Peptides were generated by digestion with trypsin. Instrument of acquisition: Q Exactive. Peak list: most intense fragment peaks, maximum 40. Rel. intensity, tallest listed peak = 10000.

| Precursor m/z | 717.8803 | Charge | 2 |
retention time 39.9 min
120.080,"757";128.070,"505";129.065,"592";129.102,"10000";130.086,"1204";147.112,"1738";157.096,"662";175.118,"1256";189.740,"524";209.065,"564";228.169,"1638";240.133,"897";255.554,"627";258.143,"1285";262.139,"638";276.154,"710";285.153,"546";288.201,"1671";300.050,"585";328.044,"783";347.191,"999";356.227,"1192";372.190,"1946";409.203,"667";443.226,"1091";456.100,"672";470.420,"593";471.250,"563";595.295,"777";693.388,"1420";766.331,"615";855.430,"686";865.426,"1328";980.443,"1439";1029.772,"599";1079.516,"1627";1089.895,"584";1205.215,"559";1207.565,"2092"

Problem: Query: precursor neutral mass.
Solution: (m/z − 1.00728) × 2 = 1433.746 Da.

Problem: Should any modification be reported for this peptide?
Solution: No, none.

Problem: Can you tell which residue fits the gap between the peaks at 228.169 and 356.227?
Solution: Difference 128.058, in line with glutamine (Q) (residue mass 128.059).

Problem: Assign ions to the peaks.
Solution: y1 (175.118), b2 (228.169), y2 (288.201), b3 (356.227), internal KQVD (471.250), y10-H2O++ (595.295), y5 (693.388)

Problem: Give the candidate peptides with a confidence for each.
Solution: VKQVDGDLYEIR
Confidence: 0.99